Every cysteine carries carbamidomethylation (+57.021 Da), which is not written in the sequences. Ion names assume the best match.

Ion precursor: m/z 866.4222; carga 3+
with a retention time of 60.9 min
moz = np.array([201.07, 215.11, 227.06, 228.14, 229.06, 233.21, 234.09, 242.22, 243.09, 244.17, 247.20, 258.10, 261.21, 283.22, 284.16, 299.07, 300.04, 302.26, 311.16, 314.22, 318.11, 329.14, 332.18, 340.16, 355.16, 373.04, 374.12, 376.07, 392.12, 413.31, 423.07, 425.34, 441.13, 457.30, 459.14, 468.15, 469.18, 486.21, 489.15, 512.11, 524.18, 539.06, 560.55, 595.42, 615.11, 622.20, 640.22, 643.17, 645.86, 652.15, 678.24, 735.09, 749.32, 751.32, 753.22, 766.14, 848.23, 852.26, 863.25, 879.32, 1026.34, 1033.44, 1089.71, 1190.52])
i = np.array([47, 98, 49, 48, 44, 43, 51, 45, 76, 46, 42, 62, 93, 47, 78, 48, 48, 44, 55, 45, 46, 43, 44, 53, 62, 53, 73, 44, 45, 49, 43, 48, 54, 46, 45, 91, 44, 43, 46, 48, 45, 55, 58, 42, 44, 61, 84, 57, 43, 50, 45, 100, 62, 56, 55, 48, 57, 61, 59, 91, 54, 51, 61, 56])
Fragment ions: y2+ +SK (234.09), y6+ (622.20), y7+ +E (751.32), y8+ +Q (879.32), y9+ +F (1026.34), y11++ +NY (652.15), b2+ +LE (243.09), b6+ (643.17)
Sequence: LEEGDVPLEQAINYFQEGM(+15.99)ALSK, 90%
Molecular formula: C114H177N27O40S
Calculated mass: 2596.2367 Da
Precursor mass error: +3.1 ppm
Explained intensity: 14%
Bond coverage: 8 of 22
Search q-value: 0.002
Source protein: Exodeoxyribonuclease 7 small subunit (xseB, P54522)
Organism: Bacillus subtilis
Order not fixed by the main ion series: L1-E2, E3-V6, P7-I12, N13-Y14, G18-L21, S22-K23

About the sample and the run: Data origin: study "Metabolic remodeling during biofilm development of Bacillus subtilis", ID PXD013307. In terms of species, the sample is from Bacillus subtilis subsp. subtilis NCIB 3610 = ATCC 6051 = DSM 10. Conditions of this sample: strain: NCIB 3610; material: pellicle biofilm cells; time: 28 h. Digestion of the proteins employed trypsin. Tandem mass spectra were obtained by HCD. Fragment tolerance: 0.5 m/z.